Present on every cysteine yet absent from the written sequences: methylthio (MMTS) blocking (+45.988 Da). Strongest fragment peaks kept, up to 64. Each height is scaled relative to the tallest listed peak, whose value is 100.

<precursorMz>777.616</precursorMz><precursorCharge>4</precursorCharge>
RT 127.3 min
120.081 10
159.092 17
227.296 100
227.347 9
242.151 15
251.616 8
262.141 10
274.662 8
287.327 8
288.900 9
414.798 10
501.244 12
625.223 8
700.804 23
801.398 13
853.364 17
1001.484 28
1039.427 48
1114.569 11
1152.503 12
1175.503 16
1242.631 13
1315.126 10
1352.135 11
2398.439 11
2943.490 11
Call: KVEDSIEEAIQWLDGNQLGEADEFEDK 0.90
Formula: C134H203N33O52
Calculated monoisotopic mass: 3106.4255 Da
Matched intensity: 46%
Backbone bonds with an ion: 8 of 26
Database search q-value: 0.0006
Organism: Arabidopsis thaliana
Neutral mass: 3106.435 Da
Identified fragments:
262.141	y2
853.364	y7
1039.427	y9
1152.503	y10
801.398	b7
1001.484	b9
501.244	b9++
1114.569	b10
1242.631	b11
242.151	int(IQ)
120.081	imm. F
159.092	imm. W

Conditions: In terms of species, the sample is from Arabidopsis thaliana. Recorded for this sample: strain: Col-0; material: seedlings, 7-day-old; extract: streptavidin pull-down of biotinylated proteins, on-bead trypsin digest. The proteins were cleaved with trypsin. Spectra from Orbitrap Exploris 480, fragmentation method HCD.